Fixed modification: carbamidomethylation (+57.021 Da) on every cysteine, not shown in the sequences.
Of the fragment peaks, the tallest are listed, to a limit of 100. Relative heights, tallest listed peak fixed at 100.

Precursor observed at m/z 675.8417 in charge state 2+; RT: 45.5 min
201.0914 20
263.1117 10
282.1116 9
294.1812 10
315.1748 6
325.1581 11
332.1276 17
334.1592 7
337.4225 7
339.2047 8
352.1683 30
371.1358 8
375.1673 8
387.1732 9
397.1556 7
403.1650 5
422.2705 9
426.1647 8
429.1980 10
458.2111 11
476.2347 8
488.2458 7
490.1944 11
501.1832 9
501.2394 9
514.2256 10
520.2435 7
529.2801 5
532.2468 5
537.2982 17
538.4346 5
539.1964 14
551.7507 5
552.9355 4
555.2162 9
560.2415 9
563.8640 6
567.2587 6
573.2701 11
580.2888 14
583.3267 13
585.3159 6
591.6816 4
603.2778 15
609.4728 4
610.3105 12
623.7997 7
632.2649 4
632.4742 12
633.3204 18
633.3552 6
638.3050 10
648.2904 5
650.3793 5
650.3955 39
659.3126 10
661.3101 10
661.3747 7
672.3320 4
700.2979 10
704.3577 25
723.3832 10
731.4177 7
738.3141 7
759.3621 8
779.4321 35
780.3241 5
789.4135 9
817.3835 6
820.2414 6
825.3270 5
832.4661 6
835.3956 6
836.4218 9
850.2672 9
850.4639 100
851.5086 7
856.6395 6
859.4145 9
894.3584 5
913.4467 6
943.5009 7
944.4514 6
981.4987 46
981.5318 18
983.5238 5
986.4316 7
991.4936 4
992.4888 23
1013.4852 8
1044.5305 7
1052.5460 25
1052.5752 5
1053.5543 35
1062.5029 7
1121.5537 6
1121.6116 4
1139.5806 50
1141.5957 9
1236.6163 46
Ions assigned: 850.4639 is y7+, 1139.5806 is y10+, 1236.6163 is y11+, 981.4987 is y8+, 779.4321 is y6+, 352.1683 is b4-H2O+, 1052.5460 is y9+, 537.2982 is y4+, 332.1276 is internal MAE, 610.3105 is y11-NH3++, 294.1812 is y2+, 429.1980 is internal AELD, 555.2162 is b6-NH3+, 282.1116 is b3-NH3+, 422.2705 is y3+, 520.2435 is b10-H2O++, 633.3552 is y5-NH3+, 832.4661 is y7-H2O+, 1121.5537 is y10-H2O+, 650.3793 is y5+, 403.1650 is internal AMAE
Best hit: NPSAMAELDKFK (secure)
Mods: none
Elemental formula: C59H95N15O19S
Calculated mass: 1349.6649 Da
Intensity explained: 39%
Bonds covered: 10 of 11
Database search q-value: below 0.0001
Protein: Multiple inositol polyphosphate phosphatase 1 (LOC115193758, A0A673ZKG2)
Position in protein: 223-234
Neutral mass: 1349.669 Da
Order taken from the database: F11-K12

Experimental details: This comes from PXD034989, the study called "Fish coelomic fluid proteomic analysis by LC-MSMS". Protease for the digest: trypsin. MS/MS acquired on timsTOF Pro.